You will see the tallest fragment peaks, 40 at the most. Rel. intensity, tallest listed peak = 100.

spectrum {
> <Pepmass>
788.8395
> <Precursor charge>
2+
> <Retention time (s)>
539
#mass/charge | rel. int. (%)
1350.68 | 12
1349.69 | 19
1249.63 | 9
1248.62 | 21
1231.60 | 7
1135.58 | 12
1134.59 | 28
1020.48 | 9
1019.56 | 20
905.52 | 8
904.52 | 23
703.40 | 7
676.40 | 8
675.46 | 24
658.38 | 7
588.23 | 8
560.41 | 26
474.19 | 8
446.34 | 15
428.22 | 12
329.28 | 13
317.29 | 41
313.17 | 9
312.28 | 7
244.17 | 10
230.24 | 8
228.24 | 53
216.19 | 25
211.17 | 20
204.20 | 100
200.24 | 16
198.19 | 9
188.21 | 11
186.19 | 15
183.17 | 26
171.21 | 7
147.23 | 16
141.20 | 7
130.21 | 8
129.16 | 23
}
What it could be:
- INTNDDNDDNEIGK, 99%
Modifications: none; Monoisotopic mass: 1575.6649 Da; Precursor mass error: -0.3 ppm; Observed mass: 1575.664 Da; Order taken from the database: I1-N2, N7-D8
Peak annotations:
204.20 y2
228.24 b2
317.29 y3
1134.59 y10
560.41 y5
675.46 y6
904.52 y8
129.16 y1-18
1248.62 y11
211.17 b2-17
1019.56 y9
1349.69 y12
147.23 y1
200.24 a2
186.19 y2-18
446.34 y4
329.28 b3
1350.68 y12 M+1
1135.58 y10 M+1
1249.63 y11 M+1
1020.48 y9 M+1
905.52 y8 M+1
676.40 y6 M+1
658.38 y6-17
1231.60 y11-17
312.28 b3-17

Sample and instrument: Species: Apis mellifera. Hemolymph hemocytes pelleted, washed with EDTA-DPBS or EDTA-ABC, cell-surface shaving with trypsin 1 h at 37°C, supernatant further digested 16 h, Omix tip cleanup; nano LC (uPAC column) on Orbitrap Exploris 240, 60 min DDA shotgun. Sample conditions: material: hemocytes; extract: cell-surface tryptic shaving peptides. Digestion: trypsin. Recorded with HCD fragmentation (instrument: Orbitrap Exploris 240). Low-resolution MS/MS; allow 0.5 m/z on fragment masses.